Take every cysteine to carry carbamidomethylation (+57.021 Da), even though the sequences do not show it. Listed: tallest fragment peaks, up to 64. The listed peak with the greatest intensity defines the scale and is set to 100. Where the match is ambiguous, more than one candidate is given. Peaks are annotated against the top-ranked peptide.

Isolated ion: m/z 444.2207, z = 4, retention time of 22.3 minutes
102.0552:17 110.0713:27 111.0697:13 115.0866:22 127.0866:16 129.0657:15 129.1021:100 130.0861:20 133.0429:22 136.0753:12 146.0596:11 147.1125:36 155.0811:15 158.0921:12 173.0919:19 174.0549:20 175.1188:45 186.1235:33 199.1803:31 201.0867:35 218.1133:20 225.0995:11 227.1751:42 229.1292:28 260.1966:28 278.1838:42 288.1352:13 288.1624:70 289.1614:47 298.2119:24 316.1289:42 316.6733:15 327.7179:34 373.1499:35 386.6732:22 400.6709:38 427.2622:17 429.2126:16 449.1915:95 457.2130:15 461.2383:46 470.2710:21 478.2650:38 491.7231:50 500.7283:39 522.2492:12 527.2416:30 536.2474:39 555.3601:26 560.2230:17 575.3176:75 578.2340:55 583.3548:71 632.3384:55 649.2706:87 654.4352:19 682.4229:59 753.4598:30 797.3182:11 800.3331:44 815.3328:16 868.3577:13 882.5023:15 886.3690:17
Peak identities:
147.1125	y1 +K
260.1966	y2 +L
478.2650	y3 +W[Dioxidation]
575.3176	y4 +P
288.1624	y4++
632.3384	y5 +G
316.6733	y5++
186.1235	b2 +GK
800.3331	b7
400.6709	b7++
457.2130	b8++ +I
500.7283	b9++ +S
536.2474	b10++ +A
129.1021	y1-H2O
130.0861	y1-NH3
461.2383	y3-NH3
491.7231	b9-H2O++
527.2416	b10-H2O++
373.1499	internal-GPW[Dioxidation]
429.2126	internal-PW[Dioxidation]L
110.0713	imm(H)
133.0429	imm(C(cam))
Call: GKCTTDHISAAGPW[Dioxidation]LK
P(correct): 90%
Also possible: n/a
Mods: dioxidation on W14 | Calculated monoisotopic mass: 1772.8516 Da | Mass error: +1.2 ppm | Bond coverage: 10 of 15 | From protein: Aconitate hydratase, mitochondrial (ACO2, Q99798) | Location: 590-605 | Organism: Homo sapiens

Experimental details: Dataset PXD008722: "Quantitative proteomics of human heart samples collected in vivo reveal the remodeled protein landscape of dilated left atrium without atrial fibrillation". The sample originates from Homo sapiens. Experimental condition: material: right atrium biopsy; clinical group: mitral valve regurgitation; fraction: 10. The proteins underwent trypsin digestion. Mass spectrometer Q Exactive, fragmentation HCD.